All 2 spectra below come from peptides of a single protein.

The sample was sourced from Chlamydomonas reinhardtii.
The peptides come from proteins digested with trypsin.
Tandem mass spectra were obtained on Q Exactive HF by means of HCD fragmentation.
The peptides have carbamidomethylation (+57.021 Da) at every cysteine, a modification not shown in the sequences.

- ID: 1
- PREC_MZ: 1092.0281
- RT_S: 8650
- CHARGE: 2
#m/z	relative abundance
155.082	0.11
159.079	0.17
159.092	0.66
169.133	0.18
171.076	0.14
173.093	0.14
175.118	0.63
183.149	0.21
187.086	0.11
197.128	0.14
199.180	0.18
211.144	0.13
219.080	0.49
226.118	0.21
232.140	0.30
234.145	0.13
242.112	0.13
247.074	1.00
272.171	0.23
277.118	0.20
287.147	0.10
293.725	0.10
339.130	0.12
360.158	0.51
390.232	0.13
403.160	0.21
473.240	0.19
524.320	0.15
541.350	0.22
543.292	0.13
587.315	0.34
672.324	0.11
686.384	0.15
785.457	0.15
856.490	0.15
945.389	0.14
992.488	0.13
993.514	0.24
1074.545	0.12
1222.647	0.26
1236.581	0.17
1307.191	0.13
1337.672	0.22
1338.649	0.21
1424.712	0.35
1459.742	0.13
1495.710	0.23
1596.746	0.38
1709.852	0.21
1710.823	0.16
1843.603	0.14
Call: TDWAADVSDAASHAVVPLSDR
Chance of being right: 0.99
Labelled peaks: {"y1": 175.12, "y5": 587.32, "y6": 686.38, "y7": 785.46, "y8": 856.49, "y12": 1222.65, "y13": 1337.67, "y14": 1424.71, "y17": 1709.85, "b3": 403.16, "b16": 1596.75, "y3-17": 360.16, "y4-17": 473.24, "W immonium": 159.09}

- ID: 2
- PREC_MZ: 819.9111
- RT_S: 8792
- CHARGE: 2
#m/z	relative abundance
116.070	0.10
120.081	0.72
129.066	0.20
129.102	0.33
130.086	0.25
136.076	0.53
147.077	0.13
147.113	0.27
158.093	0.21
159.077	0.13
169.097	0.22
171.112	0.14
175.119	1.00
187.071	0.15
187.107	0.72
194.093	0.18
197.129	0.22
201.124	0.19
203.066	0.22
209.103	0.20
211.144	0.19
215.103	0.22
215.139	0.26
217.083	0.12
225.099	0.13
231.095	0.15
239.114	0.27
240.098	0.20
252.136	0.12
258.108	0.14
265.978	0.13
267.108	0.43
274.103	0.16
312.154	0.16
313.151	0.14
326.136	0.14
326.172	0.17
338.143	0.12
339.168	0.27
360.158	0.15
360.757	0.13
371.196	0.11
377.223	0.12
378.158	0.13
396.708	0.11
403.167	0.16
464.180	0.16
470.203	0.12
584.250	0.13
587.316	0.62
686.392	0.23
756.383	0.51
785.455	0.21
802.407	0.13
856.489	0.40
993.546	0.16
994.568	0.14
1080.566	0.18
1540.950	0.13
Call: DVSDAASHAVVPLSDR
Chance of being right: 0.99
Labelled peaks: {"y1": 175.12, "y5": 587.32, "y6": 686.39, "y7": 785.46, "y8": 856.49, "y9": 993.55, "y10": 1080.57, "b2": 215.10, "y1-17": 158.09, "y3-17": 360.16, "a2": 187.11, "int DAA": 258.11, "int SDA": 274.10}

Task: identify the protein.
Radial spoke protein 10 (CHLRE_16g690450v5, A0A2K3CU78).

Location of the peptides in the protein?
TDWAADVSDAASHAVVPLSDR (649-669), DVSDAASHAVVPLSDR (654-669).

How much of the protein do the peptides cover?
Sequence coverage is 3% (21 of 761 residues).